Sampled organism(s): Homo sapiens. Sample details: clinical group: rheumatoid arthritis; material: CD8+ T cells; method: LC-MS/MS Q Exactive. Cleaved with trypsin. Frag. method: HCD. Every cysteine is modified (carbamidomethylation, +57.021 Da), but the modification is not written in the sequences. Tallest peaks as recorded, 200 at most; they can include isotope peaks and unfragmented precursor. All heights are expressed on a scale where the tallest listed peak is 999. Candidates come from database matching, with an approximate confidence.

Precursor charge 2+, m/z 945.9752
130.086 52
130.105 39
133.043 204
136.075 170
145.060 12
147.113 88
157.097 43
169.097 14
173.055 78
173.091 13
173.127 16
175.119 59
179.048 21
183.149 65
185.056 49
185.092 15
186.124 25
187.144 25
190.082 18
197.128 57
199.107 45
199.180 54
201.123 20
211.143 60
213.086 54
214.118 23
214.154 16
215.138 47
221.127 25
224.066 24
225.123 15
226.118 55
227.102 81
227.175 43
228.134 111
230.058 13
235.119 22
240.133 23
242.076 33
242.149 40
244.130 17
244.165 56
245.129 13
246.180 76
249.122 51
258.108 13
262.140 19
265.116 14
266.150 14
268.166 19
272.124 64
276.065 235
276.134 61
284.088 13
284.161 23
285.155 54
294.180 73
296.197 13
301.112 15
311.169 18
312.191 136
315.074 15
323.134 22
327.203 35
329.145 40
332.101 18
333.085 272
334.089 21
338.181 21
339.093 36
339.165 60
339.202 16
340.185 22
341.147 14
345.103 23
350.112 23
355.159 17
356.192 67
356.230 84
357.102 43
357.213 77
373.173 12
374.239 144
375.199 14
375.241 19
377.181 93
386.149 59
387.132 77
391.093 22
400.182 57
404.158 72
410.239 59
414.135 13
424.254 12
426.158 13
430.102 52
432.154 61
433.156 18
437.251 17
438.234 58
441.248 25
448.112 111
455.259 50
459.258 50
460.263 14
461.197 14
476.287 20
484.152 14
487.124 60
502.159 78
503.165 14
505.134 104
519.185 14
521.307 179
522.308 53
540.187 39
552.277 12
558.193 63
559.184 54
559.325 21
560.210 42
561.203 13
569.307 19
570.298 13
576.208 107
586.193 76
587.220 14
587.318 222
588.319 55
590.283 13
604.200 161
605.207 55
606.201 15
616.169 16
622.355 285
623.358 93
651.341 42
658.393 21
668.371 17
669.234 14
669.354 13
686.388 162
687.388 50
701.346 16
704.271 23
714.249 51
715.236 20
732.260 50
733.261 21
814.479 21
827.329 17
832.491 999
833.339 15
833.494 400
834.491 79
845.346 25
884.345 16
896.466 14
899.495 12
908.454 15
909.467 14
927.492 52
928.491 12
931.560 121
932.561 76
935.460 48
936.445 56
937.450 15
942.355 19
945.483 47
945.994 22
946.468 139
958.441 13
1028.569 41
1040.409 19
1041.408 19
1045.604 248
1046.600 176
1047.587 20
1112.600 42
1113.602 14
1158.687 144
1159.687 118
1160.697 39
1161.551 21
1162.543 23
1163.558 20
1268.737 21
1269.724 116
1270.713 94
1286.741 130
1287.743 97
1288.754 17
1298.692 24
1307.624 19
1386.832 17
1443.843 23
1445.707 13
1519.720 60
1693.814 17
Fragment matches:
ion	m/z
y1 +K	147.113
y2 +V	246.180
y3 +Q	374.239
y4 +F	521.307
y5 +T	622.355
y7 +PI	832.491
y8 +V	931.560
y9 +N	1045.604
y10 +I	1158.687
y11 +Q	1286.741
b2 +GD	173.055
b3 +C	333.085
b4 +D	448.112
b5 +G	505.134
b6 +V	604.200
b7 +Q	732.260
b8 +I	845.346
y1-NH3	130.086
y3-H2O	356.230
y3-NH3	357.213
y7-H2O	814.479
y9-NH3	1028.569
y11-H2O	1268.737
y11-NH3	1269.724
y16-NH3^2	908.454
b3-H2O	315.074
b4-H2O	430.102
b5-H2O	487.124
b6-H2O	586.193
b7-H2O	714.249
b7-NH3	715.236
b8-H2O	827.329
b9-NH3	942.355
a2	145.060
a6	576.208
int. GV	157.097
int. PI-CO	183.149
int. NV-CO	186.124
int. IT-CO	187.144
int. VP	197.128
int. PI	211.143
int. NV	214.118
int. QI-CO	214.154
int. IT	215.138
int. TF-CO	221.127
int. VQ	228.134
int. QI	242.149
int. TF	249.122
int. DGV	272.124
int. DC	276.065
int. FQ	276.134
int. GVQ	285.155
int. PIT-H2O	294.180
int. NVP	311.169
int. PIT	312.191
int. INV	327.203
int. QIN	356.192
int. FQV	375.199
int. TFQ	377.181
int. DCD	391.093
int. DGVQ	400.182
int. INVP	424.254
int. CDGV	432.154
int. VQIN	455.259
int. PITF	459.258
int. PITFQ	587.318
int. PITFQV	686.388
C(cam) immonium	133.043
b3 isotope	334.089
y3 isotope	375.241
int. CDGV isotope	433.156
int. PITF isotope	460.263
y4 isotope	522.308
int. PITFQ isotope	588.319
b6 isotope	605.207
y5 isotope	623.358
int. PITFQV isotope	687.388
b7 isotope	733.261
y7 isotope	833.494
y7 2nd isotope	834.491
y8 isotope	932.561
y9 isotope	1046.600
y10 isotope	1159.687
y10 2nd isotope	1160.697
y11 isotope	1287.743
y11 2nd isotope	1288.754
Ranking:
* GDCDGVQINVPITFQVK picked at isotope +1: 0.90
Calculated mass: 1888.9353 Da
Source protein: Integrin beta-2 (ITGB2, P05107)
Precursor neutral mass: 1889.936 Da (M+1 peak)
Order not shown by the fragments: G1-D2, P11-I12